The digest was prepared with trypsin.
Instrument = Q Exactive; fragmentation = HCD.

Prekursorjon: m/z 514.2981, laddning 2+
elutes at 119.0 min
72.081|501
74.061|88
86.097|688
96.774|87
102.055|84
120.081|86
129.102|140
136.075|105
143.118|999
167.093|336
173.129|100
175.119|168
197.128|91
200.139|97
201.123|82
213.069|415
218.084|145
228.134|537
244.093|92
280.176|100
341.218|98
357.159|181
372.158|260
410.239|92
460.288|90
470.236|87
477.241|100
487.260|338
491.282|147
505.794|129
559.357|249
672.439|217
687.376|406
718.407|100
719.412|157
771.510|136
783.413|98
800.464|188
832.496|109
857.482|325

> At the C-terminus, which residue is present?
R, arginine.

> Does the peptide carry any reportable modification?
Yes, the peptide bears carbamidomethylation on the N-terminus.

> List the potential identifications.
[+57.0215]-IGISIPQSR, good

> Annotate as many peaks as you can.
175.119 y1, 487.260 y4, 687.376 y6, 800.464 y7, 857.482 y8, 228.134 b2, 341.218 b3, 470.236 y4-NH3, 410.239 b4-H2O, 143.118 a1, 200.139 a2, 173.129 internal-IS-CO, 201.123 internal-IS, 86.097 imm. L/I